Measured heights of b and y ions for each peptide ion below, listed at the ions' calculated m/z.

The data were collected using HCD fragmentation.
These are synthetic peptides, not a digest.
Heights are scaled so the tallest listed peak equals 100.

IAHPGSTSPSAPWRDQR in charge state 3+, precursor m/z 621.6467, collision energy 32
[175.119, 2](y1) [185.128, 1](b2) [303.178, 39](y2) [322.187, 36](b3) [418.204, 1](y3) [476.262, 1](b5) [556.783, 2](y9 2+) [600.299, 1](y10 2+)
[650.823, 1](y11 2+) [694.339, 3](y12 2+) [722.850, 12](y13 2+) [751.373, 1](b8) [771.376, 100](y14 2+) [780.881, 5](b15 2+) [839.906, 3](y15 2+) [857.438, 1](y6)
[875.424, 1](y16 2+)

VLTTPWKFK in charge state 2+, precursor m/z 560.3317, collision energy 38
[147.113, 13](y1) [213.160, 51](b2) [294.181, 25](y2) [314.207, 7](b3) [353.208, 18](y5 2+) [403.732, 4](y6 2+) [422.276, 40](y3) [454.255, 1](y7 2+)
[510.797, 2](y8 2+) [608.355, 19](y4) [705.408, 100](y5) [806.456, 20](y6) [907.504, 43](y7) [1020.588, 10](y8)

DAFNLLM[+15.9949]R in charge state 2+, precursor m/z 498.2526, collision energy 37
[175.119, 66](y1) [187.071, 82](b2) [274.665, 1](y4 2+) [322.154, 53](y2) [334.140, 19](b3) [405.221, 2](y6 2+) [435.238, 100](y3) [448.183, 8](b4)
[548.323, 78](y4) [561.267, 6](b5) [662.365, 95](y5) [809.434, 24](y6)

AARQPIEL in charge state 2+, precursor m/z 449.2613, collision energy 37
[132.102, 36](y1) [143.081, 4](b2) [214.124, 12](b4 2+) [261.145, 1](y2) [262.651, 21](b5 2+) [299.183, 38](b3) [319.193, 1](b6 2+) [378.224, 1](y6 2+)
[383.714, 1](b7 2+) [427.241, 100](b4) [471.281, 1](y4) [524.294, 10](b5) [637.378, 20](b6) [755.441, 2](y6) [766.421, 11](b7) [826.478, 1](y7)